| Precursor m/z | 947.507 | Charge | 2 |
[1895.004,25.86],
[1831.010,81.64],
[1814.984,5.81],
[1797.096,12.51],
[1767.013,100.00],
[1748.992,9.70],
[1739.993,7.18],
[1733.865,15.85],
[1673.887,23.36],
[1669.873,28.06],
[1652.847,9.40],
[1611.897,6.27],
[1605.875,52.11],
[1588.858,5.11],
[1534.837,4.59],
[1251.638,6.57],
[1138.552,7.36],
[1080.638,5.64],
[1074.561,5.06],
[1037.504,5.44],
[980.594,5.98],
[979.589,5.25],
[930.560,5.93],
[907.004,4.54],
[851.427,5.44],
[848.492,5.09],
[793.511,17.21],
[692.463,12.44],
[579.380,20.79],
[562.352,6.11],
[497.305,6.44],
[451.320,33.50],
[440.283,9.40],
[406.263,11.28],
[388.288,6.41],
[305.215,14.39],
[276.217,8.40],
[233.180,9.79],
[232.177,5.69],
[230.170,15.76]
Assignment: [TMTpro]-TM[Oxidation]M[Oxidation]NTWTIQK[TMTpro]
Estimated probability: 99%
Modifications: a TMTpro tag on the N-terminus, oxidation on M2, oxidation on M3 and a TMTpro tag on K10; Elemental formula: C70[13C]14H138N16[15N]4O24S2; Monoisotopic mass: 1892.9985 Da; Cleavages seen: 7 of 9; Taxon: Python bivittatus; Measured neutral mass: 1892.999 Da
Fragment ions: 305.22 -> cleaved tag, 406.26 -> b1, 451.32 -> y1, 562.35 -> y2-NH3, 579.38 -> y2, 692.46 -> y3, 793.51 -> y4, 851.43 -> b5-CH4SO, 979.59 -> y5, 980.59 -> y5 isotope, 1037.50 -> b6-CH4SO, 1080.64 -> y6, 1138.55 -> b7-CH4SO, 1251.64 -> b8-CH4SO

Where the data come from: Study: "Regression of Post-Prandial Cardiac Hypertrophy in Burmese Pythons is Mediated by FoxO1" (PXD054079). Organism of origin: Python bivittatus. Recorded for this sample: material: heart ventricle tissue; mixed: pooled feeding timepoints (TMT multiplex). Cleavage enzyme: trypsin. MS/MS acquired on Q Exactive HF-X. Note that fragments of known charge are reported as if singly charged.